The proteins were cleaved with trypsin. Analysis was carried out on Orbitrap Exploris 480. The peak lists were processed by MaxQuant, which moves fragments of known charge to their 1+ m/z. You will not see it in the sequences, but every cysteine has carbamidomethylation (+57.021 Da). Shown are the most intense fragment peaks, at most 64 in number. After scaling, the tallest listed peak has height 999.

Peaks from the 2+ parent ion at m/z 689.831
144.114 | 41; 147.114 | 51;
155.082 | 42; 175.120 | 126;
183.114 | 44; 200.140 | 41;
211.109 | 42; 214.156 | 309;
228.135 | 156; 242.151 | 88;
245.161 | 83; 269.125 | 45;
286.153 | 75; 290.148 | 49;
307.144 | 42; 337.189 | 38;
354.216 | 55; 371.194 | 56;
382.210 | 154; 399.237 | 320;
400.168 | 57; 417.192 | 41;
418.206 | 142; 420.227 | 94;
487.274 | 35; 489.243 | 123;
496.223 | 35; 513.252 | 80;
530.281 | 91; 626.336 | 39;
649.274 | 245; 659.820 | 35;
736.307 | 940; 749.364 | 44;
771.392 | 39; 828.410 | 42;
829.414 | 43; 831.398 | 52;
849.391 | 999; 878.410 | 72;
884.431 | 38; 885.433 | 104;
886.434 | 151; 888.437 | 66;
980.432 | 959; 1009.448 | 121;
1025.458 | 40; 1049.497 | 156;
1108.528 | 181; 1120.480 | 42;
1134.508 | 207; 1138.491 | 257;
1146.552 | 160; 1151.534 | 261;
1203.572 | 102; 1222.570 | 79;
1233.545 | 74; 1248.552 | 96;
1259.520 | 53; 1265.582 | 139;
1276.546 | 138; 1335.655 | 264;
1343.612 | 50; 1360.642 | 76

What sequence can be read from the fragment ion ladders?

Given a precursor m/z of 689.831 and a charge of 2+, the neutral mass equals 1377.647 Da.

Reading from the C-terminal end, the y series starts at water plus a proton (19.018):
y1 175.120: +156.102 = R
y2 290.148: +115.028 = D
y? 418.206: +128.058 = a gap, perhaps Q, or A + G
y? 489.243: +71.037 = A
y? 649.274: +160.031 = C(+57.02)
y? 736.307: +87.033 = S
y? 849.391: +113.084 = L/I
y? 980.432: +131.041 = M
y? 1151.534: +171.102 = K(+43.01)
y? 1265.582: +114.048 = N
End of the y ladder to MH+: 113.07 = L/I

The b-ion series, read from the N-terminus, with a start of 1.007 (one proton):
b2 228.135: +227.128 = a gap, perhaps A + R, or L/I + N, or Q + V
b3 399.237: +171.102 = K(+43.01)
b4 530.281: +131.044 = M

Sequence with mass gaps: LNK[Carbamyl]MLSCA<gap 128.058>DR. Mass does not tell L from I, so L stands for either.

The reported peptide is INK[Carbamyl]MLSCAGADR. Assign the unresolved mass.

- GA: calculated 128.059, observed 128.058
Calculated mass 1377.649 Da; observed 1377.647 Da.

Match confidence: fairly high
Ions assigned: y1 at 175.120 | a2 at 200.140 | b2-NH3 at 211.109 | b2 at 228.135 | int NK[Carbamyl] at 286.153 | y2 at 290.148 | b3-NH3 at 382.210 | b3 at 399.237 | int NK[Carbamyl]M at 417.192 | y4 at 418.206 | y5 at 489.243 | b4-NH3 at 513.252 | b4 at 530.281 | b5-NH3 at 626.336 | y6 at 649.274 | y7 at 736.307 | y8 at 849.391 | y9 at 980.432 | y10-NH3 at 1134.508 | y10 at 1151.534 | y11-NH3 at 1248.552 | y11 at 1265.582